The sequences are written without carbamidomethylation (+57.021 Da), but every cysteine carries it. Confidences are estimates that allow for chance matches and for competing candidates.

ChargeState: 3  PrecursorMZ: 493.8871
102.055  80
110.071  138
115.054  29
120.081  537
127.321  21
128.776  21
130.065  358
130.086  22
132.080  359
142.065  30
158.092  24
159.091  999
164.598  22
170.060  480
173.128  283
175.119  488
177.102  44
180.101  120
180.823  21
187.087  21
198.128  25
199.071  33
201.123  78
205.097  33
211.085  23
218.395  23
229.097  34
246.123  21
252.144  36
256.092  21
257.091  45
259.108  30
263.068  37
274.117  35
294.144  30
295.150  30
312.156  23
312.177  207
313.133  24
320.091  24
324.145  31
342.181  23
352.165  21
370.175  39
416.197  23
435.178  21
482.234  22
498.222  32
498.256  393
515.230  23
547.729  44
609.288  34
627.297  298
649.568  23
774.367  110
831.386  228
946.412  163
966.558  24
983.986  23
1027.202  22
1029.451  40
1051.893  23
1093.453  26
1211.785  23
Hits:
#1 WSLM(+15.99)DGFEWHR 99%
Mods: oxidation on M4; Chemical formula: C68H90N18O18S; Calculated monoisotopic mass: 1478.6401 Da; Organism: Homo sapiens; Order not fixed by the main ion series: W1-S2
Peak assignments:
102.055,imm E
110.071,imm H
120.081,imm F
158.092,y1-NH3
159.091,imm W
173.128,internal-SL-CO
175.119,y1
177.102,internal-GF-CO
201.123,internal-SL
205.097,internal-GF
246.123,a2
263.068,internal-M(+15.99)D
274.117,b2
295.150,y2-NH3
312.177,y2
320.091,internal-M(+15.99)DG
324.145,internal-WH
416.197,y6(2+)
498.256,y3
609.288,y4-H2O
627.297,y4
774.367,y5
831.386,y6
946.412,y7
1029.451,y8-CH4SO
1093.453,y8

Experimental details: The sample was prepared from Homo sapiens. Sample details: method: PRM, Q Exactive, gel band 75-150 kDa; material: recombinant human full-length alpha-Klotho protein (control). Fragmented by HCD.